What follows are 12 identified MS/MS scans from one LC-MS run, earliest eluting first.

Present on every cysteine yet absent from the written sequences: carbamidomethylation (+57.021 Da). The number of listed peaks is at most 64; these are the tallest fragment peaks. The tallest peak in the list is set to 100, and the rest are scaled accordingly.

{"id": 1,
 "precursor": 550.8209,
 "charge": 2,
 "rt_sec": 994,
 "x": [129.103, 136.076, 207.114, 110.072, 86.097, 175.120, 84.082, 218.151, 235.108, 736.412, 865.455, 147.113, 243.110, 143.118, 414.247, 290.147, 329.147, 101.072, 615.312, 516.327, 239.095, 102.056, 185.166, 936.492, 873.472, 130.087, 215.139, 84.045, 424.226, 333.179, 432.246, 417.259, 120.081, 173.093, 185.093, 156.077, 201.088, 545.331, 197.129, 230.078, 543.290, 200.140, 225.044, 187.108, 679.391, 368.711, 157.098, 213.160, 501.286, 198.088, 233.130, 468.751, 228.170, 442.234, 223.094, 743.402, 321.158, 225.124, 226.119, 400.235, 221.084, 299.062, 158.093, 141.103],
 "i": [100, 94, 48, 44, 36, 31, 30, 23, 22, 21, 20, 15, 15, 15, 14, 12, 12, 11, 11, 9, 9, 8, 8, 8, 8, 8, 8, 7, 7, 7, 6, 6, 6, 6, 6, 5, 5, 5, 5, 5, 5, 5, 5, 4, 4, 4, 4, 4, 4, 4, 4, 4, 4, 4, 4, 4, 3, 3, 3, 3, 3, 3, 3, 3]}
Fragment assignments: 147.11 [y(1)] | 218.15 [y(2)] | 333.18 [y(3)] | 432.25 [y(4)] | 545.33 [y(5)] | 873.47 [y(8)] | 501.29 [y(9)++] | 228.17 [b(2)] | 129.10 [y(1)-H2O] | 130.09 [y(1)-NH3] | 200.14 [y(2)-H2O] | 84.08 [immonium K-NH3] | 86.10 [immonium L/I]
Best hit: VKDNVIVDAK
Probability: 90%
Competing matches: nothing close
Error: +3.2 ppm | Precursor neutral mass: 1099.627 Da
Probable second peptide in the scan: YAEGYVNKR (2+, m/z 550.28): 175.12 [y(1)] | 235.11 [b(2)] | 417.26 [y(3)] | 516.33 [y(4)] | 679.39 [y(5)] | 736.41 [y(6)] | 865.46 [y(7)] | 936.49 [y(8)]

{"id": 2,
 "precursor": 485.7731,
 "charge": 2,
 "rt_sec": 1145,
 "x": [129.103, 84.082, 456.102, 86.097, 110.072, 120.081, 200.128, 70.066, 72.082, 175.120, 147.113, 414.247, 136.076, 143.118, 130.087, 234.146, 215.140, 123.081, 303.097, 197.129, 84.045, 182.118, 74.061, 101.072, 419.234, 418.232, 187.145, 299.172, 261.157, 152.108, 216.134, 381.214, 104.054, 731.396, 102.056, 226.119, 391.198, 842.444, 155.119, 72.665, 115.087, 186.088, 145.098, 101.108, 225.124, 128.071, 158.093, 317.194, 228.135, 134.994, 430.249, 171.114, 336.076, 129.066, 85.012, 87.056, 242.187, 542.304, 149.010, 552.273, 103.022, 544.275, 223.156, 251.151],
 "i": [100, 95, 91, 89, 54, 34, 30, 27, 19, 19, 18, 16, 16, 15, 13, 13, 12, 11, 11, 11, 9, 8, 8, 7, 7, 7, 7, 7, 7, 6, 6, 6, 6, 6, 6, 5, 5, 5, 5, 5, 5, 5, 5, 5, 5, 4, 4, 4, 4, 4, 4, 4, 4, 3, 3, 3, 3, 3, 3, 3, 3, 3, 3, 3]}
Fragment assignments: 147.11 [y(1)] | 234.15 [y(2)] | 381.21 [y(3)] | 544.28 [y(4)] | 842.44 [y(7)] | 129.10 [y(1)-H2O] | 130.09 [y(1)-NH3] | 216.13 [y(2)-H2O] | 101.11 [a(1)] | 299.17 [int. ANL] | 391.20 [int. NLY] | 84.08 [immonium K-NH3] | 86.10 [immonium L/I] | 87.06 [immonium N] | 120.08 [immonium F] | 136.08 [immonium Y]
Best hit: KANLYFSK
Probability: 99%
Competing matches: nothing close
Error: +3.4 ppm | Precursor neutral mass: 969.532 Da

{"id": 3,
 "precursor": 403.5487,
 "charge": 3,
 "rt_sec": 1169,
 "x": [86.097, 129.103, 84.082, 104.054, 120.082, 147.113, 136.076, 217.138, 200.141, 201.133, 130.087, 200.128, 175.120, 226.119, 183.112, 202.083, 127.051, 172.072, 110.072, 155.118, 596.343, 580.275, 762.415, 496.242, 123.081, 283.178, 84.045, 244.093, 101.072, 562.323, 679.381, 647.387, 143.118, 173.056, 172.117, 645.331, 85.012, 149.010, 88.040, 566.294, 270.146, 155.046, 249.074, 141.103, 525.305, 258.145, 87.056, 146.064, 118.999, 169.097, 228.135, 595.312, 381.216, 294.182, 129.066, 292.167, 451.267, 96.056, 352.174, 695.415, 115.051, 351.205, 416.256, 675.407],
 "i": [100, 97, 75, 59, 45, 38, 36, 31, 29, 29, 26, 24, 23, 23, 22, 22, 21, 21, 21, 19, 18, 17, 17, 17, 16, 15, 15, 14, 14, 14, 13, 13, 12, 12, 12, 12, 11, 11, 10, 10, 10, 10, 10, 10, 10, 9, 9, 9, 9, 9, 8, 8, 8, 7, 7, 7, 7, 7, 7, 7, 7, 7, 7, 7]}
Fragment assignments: 147.11 [y(1)] | 525.31 [y(4)] | 596.34 [y(5)] | 695.42 [y(6)] | 172.07 [b(2)] | 129.10 [y(1)-H2O] | 130.09 [y(1)-NH3] | 155.05 [b(2)-NH3] | 84.08 [immonium K-NH3] | 87.06 [immonium N] | 88.04 [immonium D] | 136.08 [immonium Y]
Best hit: GNVDGAVASYKK
Probability: 90%
Competing matches: nothing close
Error: +3.8 ppm | Precursor neutral mass: 1207.624 Da

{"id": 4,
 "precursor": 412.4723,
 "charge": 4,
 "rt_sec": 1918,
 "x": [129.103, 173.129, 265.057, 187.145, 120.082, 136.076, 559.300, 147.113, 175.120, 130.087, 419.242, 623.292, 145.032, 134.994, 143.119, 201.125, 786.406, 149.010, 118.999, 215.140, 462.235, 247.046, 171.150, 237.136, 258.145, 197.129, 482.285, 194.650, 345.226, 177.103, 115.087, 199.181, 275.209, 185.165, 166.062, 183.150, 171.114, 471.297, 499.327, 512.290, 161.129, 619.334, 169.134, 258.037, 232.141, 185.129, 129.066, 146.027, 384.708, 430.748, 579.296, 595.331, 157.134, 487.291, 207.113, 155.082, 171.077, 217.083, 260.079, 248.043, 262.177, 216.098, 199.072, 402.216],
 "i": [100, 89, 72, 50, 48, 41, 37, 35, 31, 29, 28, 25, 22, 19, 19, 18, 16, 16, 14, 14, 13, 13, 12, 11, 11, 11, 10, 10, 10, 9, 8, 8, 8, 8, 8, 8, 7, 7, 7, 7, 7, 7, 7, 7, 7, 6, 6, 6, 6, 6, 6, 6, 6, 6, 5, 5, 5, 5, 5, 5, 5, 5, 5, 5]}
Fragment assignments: 147.11 [y(1)] | 275.21 [y(2)] | 194.65 [y(3)++] | 430.75 [y(7)++] | 487.29 [y(8)++] | 595.33 [y(10)++] | 129.10 [y(1)-H2O] | 130.09 [y(1)-NH3] | 216.10 [a(2)]
Best hit: NELTTDIKNDDIKK
Probability: 90%
Competing matches: nothing close
Error: +4.7 ppm | Precursor neutral mass: 1645.860 Da

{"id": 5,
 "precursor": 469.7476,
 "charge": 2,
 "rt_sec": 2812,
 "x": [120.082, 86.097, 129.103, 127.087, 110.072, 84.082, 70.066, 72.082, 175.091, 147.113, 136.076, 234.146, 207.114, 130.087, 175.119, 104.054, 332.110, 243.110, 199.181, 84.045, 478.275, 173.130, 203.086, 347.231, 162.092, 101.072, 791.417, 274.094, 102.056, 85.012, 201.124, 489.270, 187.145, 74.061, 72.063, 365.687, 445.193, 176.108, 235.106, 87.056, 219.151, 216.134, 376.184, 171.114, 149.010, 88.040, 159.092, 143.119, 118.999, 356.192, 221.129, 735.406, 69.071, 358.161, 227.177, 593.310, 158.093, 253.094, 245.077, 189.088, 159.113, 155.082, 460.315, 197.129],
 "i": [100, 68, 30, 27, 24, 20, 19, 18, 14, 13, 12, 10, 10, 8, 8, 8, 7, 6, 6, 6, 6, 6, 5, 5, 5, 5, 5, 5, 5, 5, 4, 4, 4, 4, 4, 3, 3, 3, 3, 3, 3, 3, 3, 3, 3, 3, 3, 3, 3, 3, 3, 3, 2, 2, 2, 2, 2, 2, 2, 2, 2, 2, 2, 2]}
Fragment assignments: 147.11 [y(1)] | 234.15 [y(2)] | 347.23 [y(3)] | 460.32 [y(4)] | 791.42 [y(7)] | 235.11 [b(2)] | 129.10 [y(1)-H2O] | 130.09 [y(1)-NH3] | 216.13 [y(2)-H2O] | 207.11 [a(2)] | 173.13 [int. LS-CO] | 199.18 [int. LL-CO] | 201.12 [int. LS] | 227.18 [int. LL] | 245.08 [int. ED] | 332.11 [int. SED] | 358.16 [int. EDL] | 445.19 [int. SEDL] | 84.05 [immonium E-H2O] | 84.08 [immonium K-NH3] | 86.10 [immonium L/I] | 88.04 [immonium D] | 102.06 [immonium E] | 120.08 [immonium F]
Best hit: FSEDLLSK
Probability: 99%
Competing matches: nothing close
Error: +5.3 ppm | Precursor neutral mass: 937.481 Da

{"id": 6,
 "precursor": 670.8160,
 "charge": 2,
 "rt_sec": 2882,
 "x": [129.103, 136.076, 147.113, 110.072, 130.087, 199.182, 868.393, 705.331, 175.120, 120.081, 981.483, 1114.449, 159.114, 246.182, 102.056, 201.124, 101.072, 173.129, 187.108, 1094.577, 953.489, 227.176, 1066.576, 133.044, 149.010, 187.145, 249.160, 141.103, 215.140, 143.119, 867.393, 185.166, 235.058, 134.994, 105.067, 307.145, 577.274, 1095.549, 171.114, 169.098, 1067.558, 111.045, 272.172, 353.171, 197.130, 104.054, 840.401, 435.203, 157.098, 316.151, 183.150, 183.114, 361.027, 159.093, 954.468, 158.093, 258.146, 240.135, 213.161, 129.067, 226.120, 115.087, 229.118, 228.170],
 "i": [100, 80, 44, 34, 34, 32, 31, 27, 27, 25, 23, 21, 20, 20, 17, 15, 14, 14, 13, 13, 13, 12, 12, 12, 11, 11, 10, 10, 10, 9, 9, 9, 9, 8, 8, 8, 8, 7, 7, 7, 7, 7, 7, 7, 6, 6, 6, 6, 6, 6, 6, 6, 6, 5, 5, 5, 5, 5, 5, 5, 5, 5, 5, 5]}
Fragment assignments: 175.12 [y(1)] | 867.39 [y(7)] | 1114.45 [y(9)] | 227.18 [b(2)] | 158.09 [y(1)-NH3] | 199.18 [a(2)] | 102.06 [immonium E] | 120.08 [immonium F] | 133.04 [immonium C(cam)]
Best hit: LISCSEEEAFR
Probability: 90%
Competing matches: nothing close
Error: +7.2 ppm | Precursor neutral mass: 1339.617 Da
Probable second peptide in the scan: RGEYAQYIIVK (2+, m/z 670.37): 147.11 [y(1)] | 246.18 [y(2)] | 577.27 [b(5)] | 705.33 [b(6)] | 868.39 [b(7)] | 981.48 [b(8)]

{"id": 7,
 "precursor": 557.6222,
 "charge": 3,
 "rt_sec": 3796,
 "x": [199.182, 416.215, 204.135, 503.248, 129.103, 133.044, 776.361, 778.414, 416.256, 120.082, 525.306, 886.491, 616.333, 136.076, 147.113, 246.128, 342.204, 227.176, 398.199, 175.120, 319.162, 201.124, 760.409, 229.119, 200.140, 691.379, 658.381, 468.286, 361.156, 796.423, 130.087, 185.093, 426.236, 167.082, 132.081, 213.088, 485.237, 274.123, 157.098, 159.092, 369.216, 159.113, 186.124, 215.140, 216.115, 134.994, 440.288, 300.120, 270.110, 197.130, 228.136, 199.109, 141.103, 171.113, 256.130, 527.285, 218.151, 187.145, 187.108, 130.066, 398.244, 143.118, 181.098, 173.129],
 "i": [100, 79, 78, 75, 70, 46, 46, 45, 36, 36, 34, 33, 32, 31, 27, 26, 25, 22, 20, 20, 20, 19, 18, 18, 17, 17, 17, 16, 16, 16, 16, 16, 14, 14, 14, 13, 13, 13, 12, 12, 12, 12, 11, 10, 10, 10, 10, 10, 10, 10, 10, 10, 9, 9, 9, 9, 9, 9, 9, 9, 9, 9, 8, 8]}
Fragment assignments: 147.11 [y(1)] | 204.14 [y(2)] | 319.16 [y(3)] | 416.22 [y(4)] | 503.25 [y(5)] | 616.33 [y(6)] | 776.36 [y(7)] | 197.13 [b(2)] | 468.29 [b(5)] | 525.31 [b(6)] | 796.42 [b(9)] | 129.10 [y(1)-H2O] | 130.09 [y(1)-NH3] | 186.12 [y(2)-H2O] | 187.11 [y(2)-NH3] | 485.24 [y(5)-H2O] | 691.38 [b(8)-H2O] | 778.41 [b(9)-H2O] | 440.29 [a(5)] | 228.14 [int. GLG] | 256.13 [int. PTG] | 270.11 [int. PDG] | 300.12 [int. SPD] | 361.16 [int. CLS] | 369.22 [int. PTGL] | 426.24 [int. PTGLG] | 133.04 [immonium C(cam)]
Best hit: VPTGLGPSSVCLSPDGK
Probability: 99%
Competing matches: nothing close
Error: +6.1 ppm | Precursor neutral mass: 1669.845 Da

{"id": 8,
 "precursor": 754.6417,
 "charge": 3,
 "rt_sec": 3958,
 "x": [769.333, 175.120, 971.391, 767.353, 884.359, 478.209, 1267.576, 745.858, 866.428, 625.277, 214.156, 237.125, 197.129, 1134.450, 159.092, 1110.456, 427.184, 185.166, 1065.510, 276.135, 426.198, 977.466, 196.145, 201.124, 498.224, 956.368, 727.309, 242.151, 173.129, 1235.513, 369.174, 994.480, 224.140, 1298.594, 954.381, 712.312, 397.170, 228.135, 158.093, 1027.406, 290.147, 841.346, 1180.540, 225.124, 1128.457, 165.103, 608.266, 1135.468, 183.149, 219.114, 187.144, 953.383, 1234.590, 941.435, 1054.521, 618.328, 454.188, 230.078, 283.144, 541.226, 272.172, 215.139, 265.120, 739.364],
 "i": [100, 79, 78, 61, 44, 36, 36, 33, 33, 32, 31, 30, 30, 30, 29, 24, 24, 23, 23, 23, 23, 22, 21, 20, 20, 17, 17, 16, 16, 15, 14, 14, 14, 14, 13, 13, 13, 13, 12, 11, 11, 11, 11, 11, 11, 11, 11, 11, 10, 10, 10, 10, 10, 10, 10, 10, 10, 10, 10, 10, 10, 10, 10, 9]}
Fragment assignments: 175.12 [y(1)] | 290.15 [y(2)] | 478.21 [y(4)] | 625.28 [y(5)] | 712.31 [y(6)] | 769.33 [y(7)] | 884.36 [y(8)] | 971.39 [y(9)] | 1134.45 [y(10)] | 1235.51 [y(11)] | 397.17 [b(4)] | 454.19 [b(5)] | 541.23 [b(6)] | 727.31 [b(7)] | 841.35 [b(8)] | 956.37 [b(9)] | 1027.41 [b(10)] | 1128.46 [b(11)] | 158.09 [y(1)-NH3] | 953.38 [y(9)-H2O] | 1110.46 [b(11)-H2O] | 369.17 [a(4)] | 230.08 [int. ND] | 237.13 [int. TY-CO] | 265.12 [int. TY] | 159.09 [immonium W]
Best hit: GMAHGSWNDATYSDGSFGMDR
Probability: 99%
Competing matches: nothing close
Error: +5.8 ppm | Precursor neutral mass: 2260.903 Da
Probable second peptide in the scan: QLSDAQVGEMFQR (2+, m/z 754.86): 242.15 [b(2)] | 767.35 [y(6)] | 866.43 [y(7)] | 994.48 [y(8)] | 1180.54 [y(10)] | 1267.58 [y(11)]

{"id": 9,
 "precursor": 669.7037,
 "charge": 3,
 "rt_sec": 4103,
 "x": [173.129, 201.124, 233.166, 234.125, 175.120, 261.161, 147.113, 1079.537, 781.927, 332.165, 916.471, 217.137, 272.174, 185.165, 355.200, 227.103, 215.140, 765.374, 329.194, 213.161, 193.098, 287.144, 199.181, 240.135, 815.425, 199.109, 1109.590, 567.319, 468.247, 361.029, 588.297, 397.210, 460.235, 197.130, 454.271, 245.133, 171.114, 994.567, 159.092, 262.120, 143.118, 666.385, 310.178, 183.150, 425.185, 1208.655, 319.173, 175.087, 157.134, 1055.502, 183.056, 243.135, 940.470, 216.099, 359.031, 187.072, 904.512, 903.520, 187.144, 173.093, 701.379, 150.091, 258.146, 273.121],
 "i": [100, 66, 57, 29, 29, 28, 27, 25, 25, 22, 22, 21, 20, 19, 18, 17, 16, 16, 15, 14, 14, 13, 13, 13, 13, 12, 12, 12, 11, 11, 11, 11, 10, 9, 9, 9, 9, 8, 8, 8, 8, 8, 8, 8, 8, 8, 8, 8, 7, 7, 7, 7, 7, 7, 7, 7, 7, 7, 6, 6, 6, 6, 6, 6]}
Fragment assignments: 147.11 [y(1)] | 310.18 [y(2)] | 397.21 [y(3)] | 199.11 [y(3)++] | 468.25 [y(4)] | 567.32 [y(5)] | 666.39 [y(6)] | 994.57 [y(9)] | 1109.59 [y(10)] | 1208.66 [y(11)] | 781.93 [y(14)++] | 201.12 [b(2)] | 332.17 [b(3)] | 173.13 [a(2)] | 240.14 [int. VAS-H2O] | 258.15 [int. VAS] | 355.20 [int. PEK] | 454.27 [int. PEKV]
Best hit: SIMLPEKVDAEKVVASYK
Probability: 99%
Competing matches: nothing close
Error: +6.7 ppm | Precursor neutral mass: 2006.089 Da

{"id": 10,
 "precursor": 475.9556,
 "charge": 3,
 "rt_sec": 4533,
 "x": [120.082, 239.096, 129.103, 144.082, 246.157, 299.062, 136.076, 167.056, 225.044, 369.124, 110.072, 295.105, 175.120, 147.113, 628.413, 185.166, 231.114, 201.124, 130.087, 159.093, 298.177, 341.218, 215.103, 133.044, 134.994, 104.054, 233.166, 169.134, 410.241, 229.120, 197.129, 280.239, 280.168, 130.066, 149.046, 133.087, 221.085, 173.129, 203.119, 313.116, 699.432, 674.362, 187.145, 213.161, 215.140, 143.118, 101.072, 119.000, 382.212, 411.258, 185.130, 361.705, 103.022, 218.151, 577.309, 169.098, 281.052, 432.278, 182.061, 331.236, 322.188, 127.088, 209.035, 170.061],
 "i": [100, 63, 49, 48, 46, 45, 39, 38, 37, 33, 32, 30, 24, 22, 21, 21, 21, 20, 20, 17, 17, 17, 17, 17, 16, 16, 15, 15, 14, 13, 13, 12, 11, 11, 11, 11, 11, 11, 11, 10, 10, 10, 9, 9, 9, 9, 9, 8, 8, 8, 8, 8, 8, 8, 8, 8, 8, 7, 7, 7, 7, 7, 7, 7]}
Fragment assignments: 147.11 [y(1)] | 218.15 [y(2)] | 331.24 [y(3)] | 432.28 [y(4)] | 628.41 [y(6)] | 699.43 [y(7)] | 213.16 [b(2)] | 341.22 [b(4)] | 129.10 [y(1)-H2O] | 130.09 [y(1)-NH3] | 201.12 [y(2)-NH3] | 185.17 [a(2)] | 133.04 [immonium C(cam)]
Best hit: IVGAICIAPVTLAK
Probability: 90%
Competing matches: nothing close
Error: +1.7 ppm | Precursor neutral mass: 1424.845 Da

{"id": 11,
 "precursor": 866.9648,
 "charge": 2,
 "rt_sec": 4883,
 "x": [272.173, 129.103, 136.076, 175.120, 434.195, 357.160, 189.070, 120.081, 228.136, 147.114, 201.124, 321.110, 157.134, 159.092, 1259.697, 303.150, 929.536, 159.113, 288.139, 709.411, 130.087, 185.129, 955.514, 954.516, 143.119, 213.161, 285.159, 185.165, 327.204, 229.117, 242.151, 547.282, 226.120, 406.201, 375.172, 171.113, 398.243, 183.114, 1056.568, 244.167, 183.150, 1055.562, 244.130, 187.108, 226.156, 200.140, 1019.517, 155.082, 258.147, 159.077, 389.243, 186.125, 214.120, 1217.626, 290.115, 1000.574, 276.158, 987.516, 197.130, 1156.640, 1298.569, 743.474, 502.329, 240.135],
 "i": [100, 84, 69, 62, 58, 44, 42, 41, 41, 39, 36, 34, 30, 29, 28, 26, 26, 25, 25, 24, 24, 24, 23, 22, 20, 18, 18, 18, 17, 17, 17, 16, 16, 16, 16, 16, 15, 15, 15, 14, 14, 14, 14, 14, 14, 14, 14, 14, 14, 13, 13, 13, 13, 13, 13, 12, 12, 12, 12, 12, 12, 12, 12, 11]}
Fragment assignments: 147.11 [y(1)] | 276.16 [y(2)] | 389.24 [y(3)] | 502.33 [y(4)] | 743.47 [y(6)] | 929.54 [y(8)] | 1000.57 [y(9)] | 1259.70 [y(12)] | 189.07 [b(2)] | 288.14 [b(3)] | 375.17 [b(4)] | 129.10 [y(1)-H2O] | 130.09 [y(1)-NH3] | 258.15 [y(2)-H2O] | 357.16 [b(4)-H2O] | 226.12 [int. GVS-H2O] | 244.13 [int. GVS]
Best hit: MGVSVGTTAGEIQILEK
Probability: 99%
Competing matches: nothing close
Error: +4.2 ppm | Precursor neutral mass: 1731.915 Da

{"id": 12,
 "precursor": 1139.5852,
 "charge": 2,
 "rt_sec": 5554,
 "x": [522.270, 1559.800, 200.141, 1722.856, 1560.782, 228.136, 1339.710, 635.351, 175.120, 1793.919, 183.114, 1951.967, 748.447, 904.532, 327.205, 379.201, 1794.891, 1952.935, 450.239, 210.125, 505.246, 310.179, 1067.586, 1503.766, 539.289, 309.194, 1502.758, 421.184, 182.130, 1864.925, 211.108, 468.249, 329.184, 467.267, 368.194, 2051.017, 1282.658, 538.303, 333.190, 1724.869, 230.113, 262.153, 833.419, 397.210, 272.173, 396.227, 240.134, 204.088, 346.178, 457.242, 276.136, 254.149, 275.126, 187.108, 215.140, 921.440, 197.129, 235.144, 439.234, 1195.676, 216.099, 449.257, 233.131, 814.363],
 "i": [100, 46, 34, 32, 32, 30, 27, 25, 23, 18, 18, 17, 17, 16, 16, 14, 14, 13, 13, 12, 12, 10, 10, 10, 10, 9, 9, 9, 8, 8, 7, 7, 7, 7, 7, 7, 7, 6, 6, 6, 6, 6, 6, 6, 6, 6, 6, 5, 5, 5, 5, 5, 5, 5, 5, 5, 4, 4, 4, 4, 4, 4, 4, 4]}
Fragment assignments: 175.12 [y(1)] | 262.15 [y(2)] | 522.27 [y(4)] | 635.35 [y(5)] | 748.45 [y(6)] | 904.53 [y(8)] | 1067.59 [y(9)] | 1195.68 [y(10)] | 1339.71 [y(12)] | 1502.76 [y(13)] | 1559.80 [y(14)] | 1722.86 [y(15)] | 1793.92 [y(16)] | 1864.93 [y(17)] | 1951.97 [y(18)] | 2051.02 [y(19)] | 228.14 [b(2)] | 327.21 [b(3)] | 505.25 [y(4)-NH3] | 210.13 [b(2)-H2O] | 211.11 [b(2)-NH3] | 309.19 [b(3)-H2O] | 310.18 [b(3)-NH3] | 396.23 [b(4)-H2O] | 397.21 [b(4)-NH3] | 467.27 [b(5)-H2O] | 468.25 [b(5)-NH3] | 538.30 [b(6)-H2O] | 539.29 [b(6)-NH3] | 921.44 [b(9)-H2O] | 200.14 [a(2)] | 187.11 [int. VS] | 216.10 [int. SQ] | 230.11 [int. SAA] | 329.18 [int. VSAA] | 1503.77 [y(13) isotope]
Best hit: QVVSAAYGYGSQYGVLLPYSR
Probability: 99%
Competing matches: nothing close
Error: +5.6 ppm | Precursor neutral mass: 2277.156 Da

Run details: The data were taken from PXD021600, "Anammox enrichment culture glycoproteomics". The study covers Candidatus Kuenenia stuttgartensis and Candidatus Brocadia sapporoensis. Sample details: material: enrichment culture biomass. The protease here was trypsin. Fragmentation was carried out by HCD, with Q Exactive as the instrument.